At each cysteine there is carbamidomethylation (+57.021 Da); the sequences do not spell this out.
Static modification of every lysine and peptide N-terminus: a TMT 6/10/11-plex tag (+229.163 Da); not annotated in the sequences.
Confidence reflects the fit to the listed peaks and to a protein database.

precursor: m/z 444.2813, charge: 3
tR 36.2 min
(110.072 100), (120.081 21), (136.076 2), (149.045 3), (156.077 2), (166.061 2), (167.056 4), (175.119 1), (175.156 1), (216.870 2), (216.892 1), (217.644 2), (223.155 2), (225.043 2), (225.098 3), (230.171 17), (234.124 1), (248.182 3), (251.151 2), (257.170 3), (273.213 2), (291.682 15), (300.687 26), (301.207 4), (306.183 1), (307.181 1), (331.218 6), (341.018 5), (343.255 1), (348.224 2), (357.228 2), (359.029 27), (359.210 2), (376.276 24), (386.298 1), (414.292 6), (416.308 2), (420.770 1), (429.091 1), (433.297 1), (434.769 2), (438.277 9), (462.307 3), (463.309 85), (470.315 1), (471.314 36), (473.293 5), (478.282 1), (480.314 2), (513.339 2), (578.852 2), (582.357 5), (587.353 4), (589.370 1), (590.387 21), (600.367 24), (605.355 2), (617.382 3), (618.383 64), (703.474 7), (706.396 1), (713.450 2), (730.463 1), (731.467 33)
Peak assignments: 376.276 [y1 +K]; 463.309 [y2 +S]; 600.367 [y3 +H]; 300.687 [y3++]; 713.450 [y4 +L]; 357.228 [y4++]; 301.207 [b1 +A]; 414.292 [b2 +L]; 471.314 [b3 +G]; 618.383 [b4 +F]; 731.467 [b5 +L]; 434.769 [b6++ +H]; 478.282 [b7++ +S]; 223.155 [y2-H2O++]; 582.357 [y3-H2O]; 291.682 [y3-H2O++]; 348.224 [y4-H2O++]; 273.213 [a1]; 386.298 [a2]; 590.387 [a4]; 703.474 [a5]; 438.277 [precursor-H2O+++]; 225.098 [int. HS]; 251.151 [int. LH]; 110.072 [Imm-H]; 120.081 [Imm-F]; 230.171 [tag ion]
First choice: ALGFLHSK
Assignment confidence: 99%
Mods: only the fixed ones
Molecular formula: C57[13C]8H105N13[15N]2O14
Precursor error: +3.5 ppm
Explained intensity: 83%
Backbone bonds with an ion: 7 of 7
Order not shown by the fragments: none

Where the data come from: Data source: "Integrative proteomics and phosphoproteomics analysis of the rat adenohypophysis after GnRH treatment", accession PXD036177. The specimen is from Rattus norvegicus. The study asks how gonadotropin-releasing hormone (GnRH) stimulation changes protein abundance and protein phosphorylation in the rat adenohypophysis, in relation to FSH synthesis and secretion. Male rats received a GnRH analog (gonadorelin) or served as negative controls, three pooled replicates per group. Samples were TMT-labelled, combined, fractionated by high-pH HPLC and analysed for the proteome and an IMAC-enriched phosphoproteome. Digestion: trypsin. Fragment spectra were generated by HCD and measured on Q Exactive HF.